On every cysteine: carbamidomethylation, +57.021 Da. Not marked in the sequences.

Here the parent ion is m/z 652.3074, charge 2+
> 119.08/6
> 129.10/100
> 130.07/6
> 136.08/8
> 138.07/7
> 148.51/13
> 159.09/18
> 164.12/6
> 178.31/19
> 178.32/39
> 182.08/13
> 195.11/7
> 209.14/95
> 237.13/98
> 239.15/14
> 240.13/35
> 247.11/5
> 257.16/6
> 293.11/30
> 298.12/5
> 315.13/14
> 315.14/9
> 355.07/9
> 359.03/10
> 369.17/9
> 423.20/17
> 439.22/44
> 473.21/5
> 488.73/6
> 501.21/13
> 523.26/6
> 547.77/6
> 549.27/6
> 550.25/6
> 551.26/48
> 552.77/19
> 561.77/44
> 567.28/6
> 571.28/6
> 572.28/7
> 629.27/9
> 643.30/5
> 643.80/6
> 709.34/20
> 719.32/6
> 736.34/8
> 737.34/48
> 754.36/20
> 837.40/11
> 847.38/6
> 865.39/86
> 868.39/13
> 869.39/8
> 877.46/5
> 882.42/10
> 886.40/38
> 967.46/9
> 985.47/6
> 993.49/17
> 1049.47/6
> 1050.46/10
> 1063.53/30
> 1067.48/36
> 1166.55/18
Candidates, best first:
1) HVGEQWQKEY (confidence 99%)
Error: +0.7 ppm; Source protein: Fibronectin (FN1, P02751); Observed mass: 1302.600 Da; Order not fixed by the main ion series: G3-E4
Annotated peaks: 237.13 is b2+; 209.14 is a2+; 865.39 is b7+; 737.34 is b6+; 551.26 is b5+; 561.77 is b9++; 439.22 is y3+; 1067.48 is y8+; 293.11 is y2-H2O+; 709.34 is a6+; 552.77 is b9-H2O++; 159.09 is immonium W; 1166.55 is y9+; 993.49 is b8+; 423.20 is b4+; 315.13 is int. GEQ; 501.21 is int. GEQW; 182.08 is y1+; 837.40 is a7+; 1050.46 is y8-NH3+; 315.14 is int. QW; 369.17 is b6++; 136.08 is immonium Y; 572.28 is int. WQKE; 550.25 is y4-NH3+; 847.38 is b7-H2O+; 257.16 is int. QK; 549.27 is y4-H2O+; 1049.47 is y8-H2O+; 567.28 is y4+; 643.80 is precursor-NH3++; 719.32 is b6-H2O+; 523.26 is a5+; 488.73 is b8-NH3++; 643.30 is precursor-H2O++

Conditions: Sample origin: Homo sapiens. Recorded for this sample: method: Orbitrap Fusion Lumos, chymotrypsin digest, EThcD. Proteolytic enzyme: chymotrypsin. Precursors were fragmented using HCD.